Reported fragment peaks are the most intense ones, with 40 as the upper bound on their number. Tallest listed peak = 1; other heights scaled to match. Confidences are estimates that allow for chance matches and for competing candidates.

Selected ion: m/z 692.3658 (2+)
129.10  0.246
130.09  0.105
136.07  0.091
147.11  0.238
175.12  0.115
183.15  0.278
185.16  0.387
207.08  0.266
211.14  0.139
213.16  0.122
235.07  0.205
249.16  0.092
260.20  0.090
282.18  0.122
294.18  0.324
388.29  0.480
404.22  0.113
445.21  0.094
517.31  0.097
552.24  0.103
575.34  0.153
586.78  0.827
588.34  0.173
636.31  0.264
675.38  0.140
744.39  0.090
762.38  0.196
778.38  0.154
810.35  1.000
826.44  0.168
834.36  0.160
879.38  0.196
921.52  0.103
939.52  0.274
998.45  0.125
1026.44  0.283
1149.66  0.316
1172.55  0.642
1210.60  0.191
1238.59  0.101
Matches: {"M[Oxidation]SPILGYW[Dioxidation]KIK": "probable, 90%"}
Elemental formula: C65H102N14O17S; Mass error: -7.0 ppm; Bond coverage: 7 of 10; Protein's organism: Schistosoma japonicum
Interpreted peaks:
147.11	y1
260.20	y2
388.29	y3
826.44	y6
939.52	y7
1149.66	y9
575.34	y9 2+
235.07	b2
445.21	b4
778.38	b7
129.10	y1-H2O
130.09	y1-NH3
588.34	y4-H2O
207.08	a2
552.24	int(LGYW[Dioxidation])
762.38	int(PILGYW[Dioxidation])
136.07	imm. Y

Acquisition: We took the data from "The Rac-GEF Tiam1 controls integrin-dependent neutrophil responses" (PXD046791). Sample from Mus musculus. Recorded for this sample: material: neutrophils; treatment: fMLP; bait GST-Rac1-G15A; extract: GST-Rac1-G15A pull-down, high-pH reversed-phase fractions. Proteins were digested with trypsin. Tandem mass spectra were obtained on Orbitrap Fusion Lumos by means of HCD fragmentation.